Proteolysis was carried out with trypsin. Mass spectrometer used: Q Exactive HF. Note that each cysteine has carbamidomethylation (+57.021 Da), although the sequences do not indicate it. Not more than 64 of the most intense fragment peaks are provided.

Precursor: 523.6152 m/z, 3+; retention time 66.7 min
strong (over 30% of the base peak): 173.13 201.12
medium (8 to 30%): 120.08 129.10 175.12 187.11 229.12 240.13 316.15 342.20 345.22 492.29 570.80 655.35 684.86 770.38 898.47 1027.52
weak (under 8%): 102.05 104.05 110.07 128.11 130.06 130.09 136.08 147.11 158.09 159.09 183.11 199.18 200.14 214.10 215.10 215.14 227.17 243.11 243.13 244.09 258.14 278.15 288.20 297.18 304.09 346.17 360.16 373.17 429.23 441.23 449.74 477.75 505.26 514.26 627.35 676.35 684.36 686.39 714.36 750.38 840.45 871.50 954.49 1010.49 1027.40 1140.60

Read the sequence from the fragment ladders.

The neutral mass of the precursor (m/z 523.6152, 3+) is 1567.824 Da.

y-ion ladder, read starting at the C-terminus, from H2O plus a proton (19.018):
y1 175.12: +156.10 = R
y2 288.20: +113.08 = L/I
y3 345.22: +57.02 = G
y4 492.29: +147.07 = F
y5 655.35: +163.06 = Y
y6 770.38: +115.03 = D
y7 898.47: +128.09 = K
y8 1027.52: +129.05 = E
y9 1140.60: +113.08 = L/I
From the end of the y ladder to the whole peptide (MH+): 428.23 = an unassigned stretch

b ladder as read from the N-terminus, with a proton (1.007) as the base:
b2 201.12: +200.11 = a gap (could be L/I + S, or T + V, in either order)
b3 316.15: +115.03 = D
b4 429.23: +113.08 = L/I

Reading, N- to C-terminus: [gap 200.11]DLLEKDYFGLR (unresolved stretches are given as masses). Each L may be isoleucine.

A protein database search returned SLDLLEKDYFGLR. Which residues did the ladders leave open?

200.11 Da is SL, whose residues add up to 200.116.
Whole peptide: calculated 1567.825 Da, measured 1567.824.

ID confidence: confident, 99%
Peak annotations: 175.12 -> y1+; 288.20 -> y2+; 345.22 -> y3+; 492.29 -> y4+; 655.35 -> y5+; 770.38 -> y6+; 898.47 -> y7+; 449.74 -> y7++; 1027.52 -> y8+; 514.26 -> y8++; 1140.60 -> y9+; 570.80 -> y9++; 627.35 -> y10++; 684.86 -> y11++; 201.12 -> b2+; 316.15 -> b3+; 429.23 -> b4+; 158.09 -> y1-NH3+; 441.23 -> y7-NH3++; 1010.49 -> y8-NH3+; 505.26 -> y8-H2O++; 676.35 -> y11-NH3++; 183.11 -> b2-H2O+; 173.13 -> a2+; 199.18 -> LL-CO internal; 215.14 -> LE-CO internal; 227.17 -> LL internal; 229.12 -> LD internal; 240.13 -> EK-H2O internal; 243.13 -> LE internal; 258.14 -> EK internal; 342.20 -> LDL internal; 373.17 -> EKD internal; 102.05 -> immonium E; 120.08 -> immonium F; 136.08 -> immonium Y